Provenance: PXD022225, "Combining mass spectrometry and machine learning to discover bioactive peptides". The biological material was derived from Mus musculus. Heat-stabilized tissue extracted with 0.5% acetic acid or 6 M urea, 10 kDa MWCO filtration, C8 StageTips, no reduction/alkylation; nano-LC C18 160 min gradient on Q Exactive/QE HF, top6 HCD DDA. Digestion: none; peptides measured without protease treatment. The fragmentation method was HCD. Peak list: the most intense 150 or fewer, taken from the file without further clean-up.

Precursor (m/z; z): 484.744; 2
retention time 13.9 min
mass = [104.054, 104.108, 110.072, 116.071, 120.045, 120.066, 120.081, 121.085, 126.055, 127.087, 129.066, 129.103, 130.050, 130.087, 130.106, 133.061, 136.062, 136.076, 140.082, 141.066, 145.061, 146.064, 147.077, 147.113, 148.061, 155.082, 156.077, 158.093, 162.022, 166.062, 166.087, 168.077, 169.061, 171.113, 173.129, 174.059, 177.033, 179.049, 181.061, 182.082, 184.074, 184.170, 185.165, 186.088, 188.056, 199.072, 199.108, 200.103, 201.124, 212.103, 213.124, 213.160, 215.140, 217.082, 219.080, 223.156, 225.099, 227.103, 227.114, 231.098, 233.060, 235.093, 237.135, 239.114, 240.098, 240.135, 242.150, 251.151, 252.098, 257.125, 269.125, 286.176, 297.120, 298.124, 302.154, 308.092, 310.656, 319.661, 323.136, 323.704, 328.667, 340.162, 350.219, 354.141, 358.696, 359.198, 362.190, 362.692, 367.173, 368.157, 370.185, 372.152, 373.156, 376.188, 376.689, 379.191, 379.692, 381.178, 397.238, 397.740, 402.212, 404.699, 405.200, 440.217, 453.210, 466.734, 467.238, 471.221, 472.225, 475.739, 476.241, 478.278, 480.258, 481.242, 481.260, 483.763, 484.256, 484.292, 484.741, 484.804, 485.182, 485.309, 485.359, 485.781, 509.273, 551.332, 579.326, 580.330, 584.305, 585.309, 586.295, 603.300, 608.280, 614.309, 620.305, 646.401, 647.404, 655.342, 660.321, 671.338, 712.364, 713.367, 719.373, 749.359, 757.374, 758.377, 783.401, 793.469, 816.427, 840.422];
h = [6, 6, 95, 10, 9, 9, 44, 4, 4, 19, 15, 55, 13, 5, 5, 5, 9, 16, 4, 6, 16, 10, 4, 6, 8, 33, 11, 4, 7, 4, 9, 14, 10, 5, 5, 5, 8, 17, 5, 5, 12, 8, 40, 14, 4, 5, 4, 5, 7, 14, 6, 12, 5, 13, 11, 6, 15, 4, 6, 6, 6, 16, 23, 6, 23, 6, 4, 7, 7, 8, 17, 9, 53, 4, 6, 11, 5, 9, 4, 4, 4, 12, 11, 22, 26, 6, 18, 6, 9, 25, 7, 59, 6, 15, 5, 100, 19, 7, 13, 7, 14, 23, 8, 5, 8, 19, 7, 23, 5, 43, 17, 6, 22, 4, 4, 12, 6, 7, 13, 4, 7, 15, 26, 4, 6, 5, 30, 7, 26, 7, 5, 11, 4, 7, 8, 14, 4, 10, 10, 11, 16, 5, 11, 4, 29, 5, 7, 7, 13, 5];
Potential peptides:
1. QGAGALVHSE (0.99)
Modifications: none
Calculated monoisotopic mass: 967.4723 Da
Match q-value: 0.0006
Taxon: Mus musculus
Peak assignments:
* 148.061 = y1
* 235.093 = y2
* 372.152 = y3
* 471.221 = y4
* 584.305 = y5
* 655.342 = y6
* 712.364 = y7
* 783.401 = y8
* 840.422 = y9
* 186.088 = b2
* 257.125 = b3
* 130.050 = y1-H2O
* 217.082 = y2-H2O
* 354.141 = y3-H2O
* 453.210 = y4-H2O
* 168.077 = b2-H2O
* 169.061 = b2-NH3
* 239.114 = b3-H2O
* 240.098 = b3-NH3
* 297.120 = b4-NH3
* 367.173 = b5-H2O
* 368.157 = b5-NH3
* 480.258 = b6-H2O
* 481.242 = b6-NH3
* 579.326 = b7-H2O
* 358.696 = b8-H2O++
* 402.212 = b9-H2O++
* 158.093 = a2
* 475.739 = p-H2O++
* 484.741 = p++
* 200.103 = int(AGA)
* 242.150 = int(GAL)
* 350.219 = int(LVH)
* 110.072 = H immonium
* 298.124 = b4-NH3 13C
* 359.198 = b8-H2O++ 13C
* 373.156 = y3 13C
* 472.225 = y4 13C
* 476.241 = p-H2O++ 13C
* 481.260 = b6-H2O 13C
* 580.330 = b7-H2O 13C
* 585.309 = y5 13C
* 713.367 = y7 13C